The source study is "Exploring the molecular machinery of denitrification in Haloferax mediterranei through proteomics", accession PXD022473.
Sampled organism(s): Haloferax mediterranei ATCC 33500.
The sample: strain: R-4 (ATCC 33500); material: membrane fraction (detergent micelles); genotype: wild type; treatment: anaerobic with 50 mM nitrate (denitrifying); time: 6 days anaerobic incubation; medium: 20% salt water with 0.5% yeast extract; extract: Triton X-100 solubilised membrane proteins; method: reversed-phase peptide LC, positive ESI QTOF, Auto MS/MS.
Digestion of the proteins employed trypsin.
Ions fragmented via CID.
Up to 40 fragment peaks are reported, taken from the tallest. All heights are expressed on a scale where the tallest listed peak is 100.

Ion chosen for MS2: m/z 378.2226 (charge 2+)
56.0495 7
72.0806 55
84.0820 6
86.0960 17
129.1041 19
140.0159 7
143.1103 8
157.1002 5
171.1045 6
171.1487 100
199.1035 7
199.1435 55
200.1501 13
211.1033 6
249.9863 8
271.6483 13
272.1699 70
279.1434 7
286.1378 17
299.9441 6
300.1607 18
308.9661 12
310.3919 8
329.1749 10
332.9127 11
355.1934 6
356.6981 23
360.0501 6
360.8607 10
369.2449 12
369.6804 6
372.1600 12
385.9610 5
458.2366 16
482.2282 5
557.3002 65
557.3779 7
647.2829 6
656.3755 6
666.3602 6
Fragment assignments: 272.1699 y2 +PR, 458.2366 y4 +AD, 557.3002 y5 +V, 656.3755 y6 +V, 199.1435 b2 +VV, 369.2449 b4 +VA, 171.1487 a2, 286.1378 int. VAD, 72.0806 imm(V)
Sequences that fit:
1. VVVADPR: good, 95%
Formula: C33H58N10O10
Theoretical neutral mass: 754.4337 Da
Explained intensity: 58%
Cleavages seen: 5 of 6
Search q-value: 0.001
From protein: Uncharacterized protein (HFX_6470, I3RBH6)
Protein positions: 102-108
Residues the ladder does not order: P6-R7